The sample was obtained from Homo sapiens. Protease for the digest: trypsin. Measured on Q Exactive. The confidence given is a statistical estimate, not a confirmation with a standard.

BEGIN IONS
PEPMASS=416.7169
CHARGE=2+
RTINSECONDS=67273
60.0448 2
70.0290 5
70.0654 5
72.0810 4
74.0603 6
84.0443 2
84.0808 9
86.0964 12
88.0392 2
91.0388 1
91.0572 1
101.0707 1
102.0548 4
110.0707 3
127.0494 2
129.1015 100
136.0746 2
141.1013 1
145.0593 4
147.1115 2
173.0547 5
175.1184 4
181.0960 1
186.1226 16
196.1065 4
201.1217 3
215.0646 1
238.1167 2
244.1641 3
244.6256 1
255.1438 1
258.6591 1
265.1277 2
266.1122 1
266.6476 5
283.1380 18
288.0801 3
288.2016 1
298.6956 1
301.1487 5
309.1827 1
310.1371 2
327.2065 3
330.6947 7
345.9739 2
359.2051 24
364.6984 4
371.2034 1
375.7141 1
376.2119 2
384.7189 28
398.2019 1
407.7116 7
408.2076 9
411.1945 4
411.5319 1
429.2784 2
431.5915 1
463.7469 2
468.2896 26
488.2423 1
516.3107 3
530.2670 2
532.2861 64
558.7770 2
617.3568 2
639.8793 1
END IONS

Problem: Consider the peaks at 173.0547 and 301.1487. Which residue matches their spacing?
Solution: A residue mass of 128.0950, that of lysine (K), matches the observed gap of 128.0940.

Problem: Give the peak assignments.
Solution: 532.2861 [y4] | 384.7189 [precursor-CH4SO^2+] | 468.2896 [y4-CH4SO] | 359.2051 [y6^2+] | 283.1380 [b3-H2O] | 86.0964 [imm. L/I] | 84.0808 [imm. K-NH3] | 408.2076 [precursor-NH3^2+] | 330.6947 [y5^2+] | 407.7116 [precursor-H2O^2+] | 301.1487 [b3] | 266.6476 [y4^2+] | 173.0547 [b2] | 70.0654 [imm. P] | 175.1184 [y1] | 145.0593 [a2] | 327.2065 [y6-CH4SO^2+] | 88.0392 [a1] | 288.2016 [y2] | 398.2019 [b4] | 298.6956 [y5-CH4SO^2+]

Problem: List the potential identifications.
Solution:
  DGKPM[+15.9949]LR (0.99)